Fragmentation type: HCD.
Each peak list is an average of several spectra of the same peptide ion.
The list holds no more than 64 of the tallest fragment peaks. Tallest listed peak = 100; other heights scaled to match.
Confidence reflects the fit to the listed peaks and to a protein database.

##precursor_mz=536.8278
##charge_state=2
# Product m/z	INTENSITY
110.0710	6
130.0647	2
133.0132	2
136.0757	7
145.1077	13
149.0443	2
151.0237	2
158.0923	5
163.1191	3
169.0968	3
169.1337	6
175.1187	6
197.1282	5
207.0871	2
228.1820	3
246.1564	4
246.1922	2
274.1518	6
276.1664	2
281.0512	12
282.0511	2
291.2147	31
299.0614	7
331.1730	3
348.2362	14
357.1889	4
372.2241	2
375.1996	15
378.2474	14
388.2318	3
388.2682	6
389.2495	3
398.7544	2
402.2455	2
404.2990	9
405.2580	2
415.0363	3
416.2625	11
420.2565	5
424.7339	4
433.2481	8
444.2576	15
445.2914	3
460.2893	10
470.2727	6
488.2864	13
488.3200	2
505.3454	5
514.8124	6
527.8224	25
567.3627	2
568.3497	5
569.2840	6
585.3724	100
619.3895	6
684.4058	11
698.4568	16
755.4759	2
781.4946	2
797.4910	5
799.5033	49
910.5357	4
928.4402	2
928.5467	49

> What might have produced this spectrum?
(itraq4)-ETLPVLTR (99%)

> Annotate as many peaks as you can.
585.3724: y5, 799.5033: y7, 527.8224: precursor-H2O++, 698.4568: y6, 375.1996: b2, 488.2864: b3, 145.1077: intact tag, 684.4058: b5, 460.2893: a3, 169.1337: int PV-CO, 274.1518: b1, 470.2727: b3-H2O, 175.1187: y1, 568.3497: y5-NH3, 158.0923: y1-NH3, 197.1282: int PV, 797.4910: b6, 357.1889: b2-H2O, 246.1564: a1, 389.2495: y3, 567.3627: y5-H2O, 488.3200: y4, 372.2241: y3-NH3, 276.1664: y2, 781.4946: y7-H2O

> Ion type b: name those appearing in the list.
b1, b2, b3, b5 and b6.

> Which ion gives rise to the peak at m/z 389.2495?
The ion at m/z 389.2495 is y3, corresponding to the last 3 residues (LTR), charge 1+.

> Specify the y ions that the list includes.
y1, y2, y3, y4, y5, y6 and y7.